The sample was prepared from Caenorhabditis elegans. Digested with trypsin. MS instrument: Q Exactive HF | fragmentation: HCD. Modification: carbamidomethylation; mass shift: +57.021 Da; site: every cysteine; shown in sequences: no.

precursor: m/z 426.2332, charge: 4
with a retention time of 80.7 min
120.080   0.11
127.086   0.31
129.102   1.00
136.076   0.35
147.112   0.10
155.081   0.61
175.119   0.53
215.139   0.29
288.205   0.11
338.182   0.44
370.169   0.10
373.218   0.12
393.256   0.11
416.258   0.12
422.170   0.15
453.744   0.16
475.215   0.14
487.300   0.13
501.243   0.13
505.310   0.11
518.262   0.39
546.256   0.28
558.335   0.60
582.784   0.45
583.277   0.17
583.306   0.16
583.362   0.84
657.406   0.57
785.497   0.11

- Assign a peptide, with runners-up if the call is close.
  KGDSSAEELKVAAQLR
Confidence: confident

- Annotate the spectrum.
  175.119	y1
288.205	y2
370.169	b4-H2O
393.256	y7++
416.258	y3
475.215	b5
487.300	y4
505.310	y9-H2O++
546.256	b6
558.335	y5
657.406	y6
785.497	y7

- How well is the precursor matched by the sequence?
  The error is -1.2 ppm relative to the theoretical m/z of 426.2337.

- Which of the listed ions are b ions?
  b5 and b6.